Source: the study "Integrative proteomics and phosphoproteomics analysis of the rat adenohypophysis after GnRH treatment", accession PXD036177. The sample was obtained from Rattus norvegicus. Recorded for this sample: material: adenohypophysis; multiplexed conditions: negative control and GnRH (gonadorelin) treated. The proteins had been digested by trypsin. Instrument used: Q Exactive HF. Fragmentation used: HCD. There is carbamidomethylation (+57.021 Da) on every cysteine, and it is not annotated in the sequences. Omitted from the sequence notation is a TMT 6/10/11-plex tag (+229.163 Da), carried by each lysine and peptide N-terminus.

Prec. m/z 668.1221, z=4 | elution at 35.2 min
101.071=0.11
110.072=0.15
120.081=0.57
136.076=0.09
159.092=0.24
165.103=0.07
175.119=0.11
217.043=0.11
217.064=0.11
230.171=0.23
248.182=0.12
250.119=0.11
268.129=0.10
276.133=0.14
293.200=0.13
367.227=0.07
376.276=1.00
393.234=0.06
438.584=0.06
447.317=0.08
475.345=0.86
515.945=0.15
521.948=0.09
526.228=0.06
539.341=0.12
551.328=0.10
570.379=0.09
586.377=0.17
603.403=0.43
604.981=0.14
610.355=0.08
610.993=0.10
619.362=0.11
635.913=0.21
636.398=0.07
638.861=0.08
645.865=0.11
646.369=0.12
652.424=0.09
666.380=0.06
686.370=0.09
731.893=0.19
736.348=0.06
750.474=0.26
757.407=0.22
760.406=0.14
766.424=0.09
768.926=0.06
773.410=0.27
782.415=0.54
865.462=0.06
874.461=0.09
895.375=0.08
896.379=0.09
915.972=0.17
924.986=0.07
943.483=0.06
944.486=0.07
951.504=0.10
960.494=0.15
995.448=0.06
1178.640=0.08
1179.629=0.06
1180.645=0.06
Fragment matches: 376.276 y1 +K, 475.345 y2 +V, 603.403 y3 +Q, 750.474 y4 +F, 393.234 b1 +Y, 551.328 b5^2, 666.380 b7^2 +ET, 731.893 b8^2 +M, 782.415 b9^2 +T, 521.948 b9^3, 874.461 b11^2 +PS, 924.986 b12^2 +T, 960.494 b13^2 +A, 586.377 y3-17, 367.227 y4-17^2, 773.410 b9-18^2, 865.462 b11-18^2, 915.972 b12-18^2, 951.504 b13-18^2, 276.133 int. FQ, 610.355 int. HKD, 101.071 imm(Q), 110.072 imm(H), 120.081 imm(F), 136.076 imm(Y), 230.171 intact tag
Candidate: YVHKDETMTPSTAFQVK (99%)
Mods: only the fixed ones
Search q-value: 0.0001
Source protein: Contactin-1 (Cntn1, Q63198)
Residues: 769-785
Taxon: Rattus norvegicus